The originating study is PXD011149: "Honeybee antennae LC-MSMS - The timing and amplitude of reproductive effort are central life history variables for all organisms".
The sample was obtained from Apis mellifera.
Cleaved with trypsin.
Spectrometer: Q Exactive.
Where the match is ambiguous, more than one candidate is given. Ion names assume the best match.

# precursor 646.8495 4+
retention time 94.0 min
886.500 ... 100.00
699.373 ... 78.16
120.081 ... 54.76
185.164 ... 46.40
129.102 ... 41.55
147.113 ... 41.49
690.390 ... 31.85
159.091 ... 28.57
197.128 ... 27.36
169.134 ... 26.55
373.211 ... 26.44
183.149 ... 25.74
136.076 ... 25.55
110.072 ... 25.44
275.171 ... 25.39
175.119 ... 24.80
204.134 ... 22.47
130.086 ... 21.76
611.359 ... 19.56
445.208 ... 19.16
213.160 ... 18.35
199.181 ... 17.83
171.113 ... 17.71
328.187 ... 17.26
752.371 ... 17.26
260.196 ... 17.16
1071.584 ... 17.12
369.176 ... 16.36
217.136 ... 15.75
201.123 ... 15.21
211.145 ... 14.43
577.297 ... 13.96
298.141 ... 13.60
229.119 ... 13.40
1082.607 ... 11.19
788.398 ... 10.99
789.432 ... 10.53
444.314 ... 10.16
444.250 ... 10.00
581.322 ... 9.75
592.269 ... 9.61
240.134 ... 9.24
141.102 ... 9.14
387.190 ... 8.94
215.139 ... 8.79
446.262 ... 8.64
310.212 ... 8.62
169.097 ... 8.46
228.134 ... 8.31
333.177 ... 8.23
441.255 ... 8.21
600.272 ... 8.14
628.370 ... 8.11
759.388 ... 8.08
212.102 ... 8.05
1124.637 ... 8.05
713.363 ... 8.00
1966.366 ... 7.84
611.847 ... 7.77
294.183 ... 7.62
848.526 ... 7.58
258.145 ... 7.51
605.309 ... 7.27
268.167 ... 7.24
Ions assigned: 147.113 is y1 +K | 333.177 is y3 +GE | 446.262 is y4 +I | 577.297 is y5 +M | 690.390 is y6 +I | 886.500 is y8 +PV | 1071.584 is y10 +NA | 213.160 is b2 +VI | 328.187 is b3 +D | 129.102 is y1-H2O | 130.086 is y1-NH3 | 258.145 is y2-H2O | 713.363 is y14-NH3 2+ | 581.322 is b6-H2O | 185.164 is a2 | 268.167 is int(APV) | 310.212 is int(PVI) | 387.190 is int(IDAS) | 441.255 is int(PVIM) | 611.359 is int(PVIMIG)
Assignment: VIDASIMPTITSGNINAPVIMIGEK (0.90)
PTMs: none; Chemical formula: C113H194N28O36S2; Calculated monoisotopic mass: 2583.3652 Da; Error: +1.4 ppm